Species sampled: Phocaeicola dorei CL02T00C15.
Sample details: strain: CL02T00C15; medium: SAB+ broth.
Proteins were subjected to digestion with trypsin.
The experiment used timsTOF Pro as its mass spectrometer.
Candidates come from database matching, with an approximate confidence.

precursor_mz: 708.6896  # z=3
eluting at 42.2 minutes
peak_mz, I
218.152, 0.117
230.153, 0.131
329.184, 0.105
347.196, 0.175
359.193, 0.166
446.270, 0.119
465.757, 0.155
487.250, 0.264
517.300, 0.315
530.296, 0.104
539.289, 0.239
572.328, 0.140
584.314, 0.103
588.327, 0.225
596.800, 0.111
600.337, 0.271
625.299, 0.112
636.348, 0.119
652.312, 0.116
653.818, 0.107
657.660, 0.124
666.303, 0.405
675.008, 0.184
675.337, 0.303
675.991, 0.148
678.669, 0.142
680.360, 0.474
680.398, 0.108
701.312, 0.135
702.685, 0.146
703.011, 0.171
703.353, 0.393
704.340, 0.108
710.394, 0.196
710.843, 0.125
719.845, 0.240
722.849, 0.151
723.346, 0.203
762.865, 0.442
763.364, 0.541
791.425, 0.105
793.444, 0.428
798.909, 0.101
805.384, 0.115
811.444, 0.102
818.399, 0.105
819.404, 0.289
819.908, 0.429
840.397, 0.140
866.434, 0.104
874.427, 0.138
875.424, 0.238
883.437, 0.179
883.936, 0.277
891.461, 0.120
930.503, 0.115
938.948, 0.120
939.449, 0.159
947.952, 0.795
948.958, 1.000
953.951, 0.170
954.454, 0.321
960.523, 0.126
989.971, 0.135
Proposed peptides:
1. TKEQLSMNDFHLYAVEAK | 99%
Modifications: none
Calculated mass: 2123.0357 Da
Matched intensity: 64%
Cleavages seen: 14 of 17
Measured neutral mass: 2123.047 Da
Assignments: y2 218.152 | b2 230.153 | y3-H2O 329.184 | y3 347.196 | b3 359.193 | y8(2+) 465.757 | b4 487.250 | y5 517.300 | y9(2+) 539.289 | y10(2+) 596.800 | b5 600.337 | y11(2+) 653.818 | b11(2+) 666.303 | y17(3+) 675.008 | y17(3+)+i 675.337 | y6 680.360 | parent-H2O(3+) 702.685 | parent-NH3(3+) 703.011 | y12-NH3(2+) 710.843 | b12(2+) 722.849 | b12(2+)+i 723.346 | y13(2+) 762.865 | y13(2+)+i 763.364 | y7 793.444 | b7 818.399 | y14(2+) 819.404 | y14(2+)+i 819.908 | y15-H2O(2+) 874.427 | y15(2+) 883.437 | y15(2+)+i 883.936 | y8 930.503 | y16-H2O(2+) 938.948 | y16-NH3(2+) 939.449 | y16(2+) 947.952 | b16(2+) 953.951 | b16(2+)+i 954.454